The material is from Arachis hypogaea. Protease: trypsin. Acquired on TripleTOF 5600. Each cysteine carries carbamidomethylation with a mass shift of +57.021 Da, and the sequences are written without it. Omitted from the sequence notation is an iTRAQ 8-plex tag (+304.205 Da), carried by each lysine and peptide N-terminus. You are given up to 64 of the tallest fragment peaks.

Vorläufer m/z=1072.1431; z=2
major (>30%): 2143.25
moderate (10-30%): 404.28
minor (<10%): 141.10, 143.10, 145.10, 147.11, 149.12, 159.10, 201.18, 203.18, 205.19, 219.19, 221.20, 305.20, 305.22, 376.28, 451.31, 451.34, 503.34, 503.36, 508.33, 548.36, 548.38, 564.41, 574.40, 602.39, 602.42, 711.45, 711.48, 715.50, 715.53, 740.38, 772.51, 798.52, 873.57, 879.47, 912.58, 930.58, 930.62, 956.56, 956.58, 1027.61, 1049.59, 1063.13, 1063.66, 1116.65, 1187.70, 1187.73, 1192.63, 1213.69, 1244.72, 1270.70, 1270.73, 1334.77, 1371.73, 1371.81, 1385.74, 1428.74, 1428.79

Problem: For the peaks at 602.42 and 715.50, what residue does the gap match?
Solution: Gap: 113.08 | Match: leucine or isoleucine (L/I) | Residue mass: 113.08

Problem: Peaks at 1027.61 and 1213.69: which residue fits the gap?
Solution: The gap comes to 186.08. The residue that fits is tryptophan (W), residue mass 186.08.

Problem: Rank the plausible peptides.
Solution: VVVLGTGWAGTSFLK
Confidence: confident
Not ruled out: none in contention

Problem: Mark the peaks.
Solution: 376.28 [a1], 404.28 [b1], 451.31 [y1], 503.36 [b2], 564.41 [y2], 602.42 [b3], 711.48 [y3], 715.50 [b4], 772.51 [b5], 873.57 [b6], 912.58 [b7-H2O], 930.58 [b7], 956.58 [y6], 1027.61 [y7], 1063.13 [precursor-H2O^2], 1116.65 [b8], 1187.70 [b9], 1213.69 [y8], 1244.72 [b10], 1270.70 [y9], 1371.73 [y10], 1428.79 [y11]

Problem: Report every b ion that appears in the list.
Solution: b1, b2, b3, b4, b5, b6, b7, b8, b9 and b10.

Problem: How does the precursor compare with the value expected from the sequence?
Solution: Referenced to the computed m/z of 1072.1404, the error is +2.5 ppm.

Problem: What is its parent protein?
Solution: NADH:ubiquinone reductase (non-electrogenic) (Ahy_B03g066936, A0A445A5B6), residues 61 to 75; it is shared, with other genes numbering 4.